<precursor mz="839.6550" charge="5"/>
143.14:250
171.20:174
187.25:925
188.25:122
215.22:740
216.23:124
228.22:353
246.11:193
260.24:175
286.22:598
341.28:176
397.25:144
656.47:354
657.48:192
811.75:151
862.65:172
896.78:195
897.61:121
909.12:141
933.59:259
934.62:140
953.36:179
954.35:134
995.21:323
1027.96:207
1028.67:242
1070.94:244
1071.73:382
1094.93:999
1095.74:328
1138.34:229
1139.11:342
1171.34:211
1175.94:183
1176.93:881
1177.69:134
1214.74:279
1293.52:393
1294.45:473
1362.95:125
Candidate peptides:
1. TLAVGLINMAEVMQHPNEGALVLGLHSNVKDVSVPVAEIK with an M+1 precursor - likely, 65%
2. TLAVGLINMAEVMQHPNEGALVLGLHSN[Deamidated]VKDVSVPVAEIK - long shot, 10%
Either deamidation, or the instrument picked a heavier isotope.
Observed mass: 4193.239 Da (M+1 peak)
Annotated peaks (top candidate): 187.25 a(2), 215.22 b(2), 260.24 y(2), 286.22 b(3), 656.47 y(6), 657.48 y(6) isotope, 811.75 y(15)(2+), 862.65 y(25)(3+), 896.78 y(17)(2+), 953.36 y(18)(2+), 1027.96 y(29)(3+), 1070.94 y(30)(3+), 1094.93 y(21)(2+), 1138.34 y(32)(3+), 1293.52 y(25)(2+)

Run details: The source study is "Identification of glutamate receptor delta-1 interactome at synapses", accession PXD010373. Organism of origin: Mus musculus. Conditions of this sample: strain: Swiss; material: brain synaptic membrane fraction; time: postnatal day 15; extract: immunoprecipitation, on-bead tryptic digest. Peptides were generated by digestion with trypsin. For these measurements the instrument was Orbitrap Fusion Lumos and fragmentation was done by HCD. Fragment tolerance: 0.5 m/z.